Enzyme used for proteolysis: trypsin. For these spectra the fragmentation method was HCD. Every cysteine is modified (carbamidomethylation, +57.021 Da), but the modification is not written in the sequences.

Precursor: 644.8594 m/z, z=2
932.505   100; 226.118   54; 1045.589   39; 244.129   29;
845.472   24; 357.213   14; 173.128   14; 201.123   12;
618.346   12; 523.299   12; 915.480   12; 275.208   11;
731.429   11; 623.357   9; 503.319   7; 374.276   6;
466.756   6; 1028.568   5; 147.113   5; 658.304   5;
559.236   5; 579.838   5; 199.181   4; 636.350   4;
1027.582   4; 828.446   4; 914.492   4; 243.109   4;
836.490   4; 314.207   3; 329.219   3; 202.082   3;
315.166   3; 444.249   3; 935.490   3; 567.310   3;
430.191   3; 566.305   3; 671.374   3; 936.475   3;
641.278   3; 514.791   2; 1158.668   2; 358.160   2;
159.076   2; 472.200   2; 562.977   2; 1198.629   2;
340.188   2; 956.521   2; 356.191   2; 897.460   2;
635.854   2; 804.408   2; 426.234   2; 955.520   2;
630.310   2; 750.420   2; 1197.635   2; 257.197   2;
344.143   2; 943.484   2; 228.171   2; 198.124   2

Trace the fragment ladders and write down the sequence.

Taking the precursor at m/z 644.8594 with its charge of 2+, we get a neutral mass of 1287.704 Da.

y series, read from the C-terminus, beginning at water plus a proton (19.018):
y1 147.113: +128.095 = K
y2 275.208: +128.095 = K
y3 374.276: +99.068 = V
y4 503.319: +129.043 = E
y5 618.346: +115.027 = D
y6 731.429: +113.083 = L/I
y7 845.472: +114.043 = N
y8 932.505: +87.033 = S
y9 1045.589: +113.084 = L/I
y10 1158.668: +113.079 = L/I
Interval from the last y ion to the full peptide (MH+): 130.04 = S with the terminal +43.01

Starting from a proton (1.007), the b series reads from the N-terminus:
b2 244.129: +243.122 = a mass that would fit D + K, or R + S
b3 357.213: +113.084 = L/I
b4 444.249: +87.036 = S
b6 671.374: +227.125 = a mass that would fit A + R, or L/I + N, or Q + V

Peptide: (+43.01)-SLLSNLDEVKK | calculated mass: 1287.703 Da. The mass differences alone cannot distinguish L from I.

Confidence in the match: confident, 99%
Fragment matches: 147.11 = y1; 173.13 = int. LS-CO; 201.12 = int. LS; 202.08 = int. SN; 226.12 = b2-H2O; 228.17 = int. VK; 244.13 = b2; 257.20 = y2-H2O; 275.21 = y2; 314.21 = int. LLS; 315.17 = int. LSN; 329.22 = a3; 344.14 = int. DEV; 357.21 = b3; 358.16 = int. LDE; 374.28 = y3; 426.23 = b4-H2O; 430.19 = int. SNLD; 444.25 = b4; 466.76 = y8++; 472.20 = int. NLDE; 503.32 = y4; 523.30 = y9++; 579.84 = y10++; 618.35 = y5; 635.85 = precursor-H2O++; 636.35 = precursor-NH3++; 671.37 = b6; 731.43 = y6; 828.45 = y7-NH3; 845.47 = y7; 914.49 = y8-H2O; 915.48 = y8-NH3; 932.51 = y8; 1027.58 = y9-H2O; 1028.57 = y9-NH3; 1045.59 = y9; 1158.67 = y10